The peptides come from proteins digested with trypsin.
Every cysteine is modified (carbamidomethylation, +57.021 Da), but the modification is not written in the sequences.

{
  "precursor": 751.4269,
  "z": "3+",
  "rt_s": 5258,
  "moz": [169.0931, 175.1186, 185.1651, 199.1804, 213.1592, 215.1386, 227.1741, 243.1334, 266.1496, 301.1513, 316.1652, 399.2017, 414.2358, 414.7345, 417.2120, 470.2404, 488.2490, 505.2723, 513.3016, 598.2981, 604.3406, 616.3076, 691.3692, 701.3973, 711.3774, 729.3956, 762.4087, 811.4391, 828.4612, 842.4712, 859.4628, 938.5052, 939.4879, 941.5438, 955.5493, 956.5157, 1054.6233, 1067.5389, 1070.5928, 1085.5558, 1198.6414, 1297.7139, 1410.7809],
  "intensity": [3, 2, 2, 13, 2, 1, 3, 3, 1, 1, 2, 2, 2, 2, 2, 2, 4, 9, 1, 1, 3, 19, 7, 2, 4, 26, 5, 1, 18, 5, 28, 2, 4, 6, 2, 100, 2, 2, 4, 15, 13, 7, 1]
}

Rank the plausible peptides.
{"LIPAFTAQIVIEPPASVGTTAR": "99%"}

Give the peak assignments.
175.1186 = y1, 505.2723 = y5, 604.3406 = y6, 691.3692 = y7, 762.4087 = y8, 859.4628 = y9, 956.5157 = y10, 1085.5558 = y11, 1198.6414 = y12, 1297.7139 = y13, 1410.7809 = y14, 227.1741 = b2, 842.4712 = b8, 955.5493 = b9, 1054.6233 = b10, 488.2490 = y5-NH3, 938.5052 = y10-H2O, 939.4879 = y10-NH3, 470.2404 = y10-NH3++, 1067.5389 = y11-H2O, 199.1804 = a2, 185.1651 = int(IV-CO), 213.1592 = int(IV), 215.1386 = int(IE-CO), 243.1334 = int(IE), 266.1496 = int(PPA), 301.1513 = int(TAQ), 316.1652 = int(PAF), 414.2358 = int(TAQI), 417.2120 = int(PAFT), 616.3076 = int(PAFTAQ)

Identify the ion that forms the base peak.
mz=956.5157; ion=y10; description=the last 10 residues (PPASVGTTAR), charge 1+

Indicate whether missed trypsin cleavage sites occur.
No.

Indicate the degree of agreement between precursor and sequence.
The m/z calculates to 751.4265, so the error is +0.6 ppm.

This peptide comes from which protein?
Uncharacterized protein (SMACR_04591, A0A8S9A4V3), residues 6 to 27.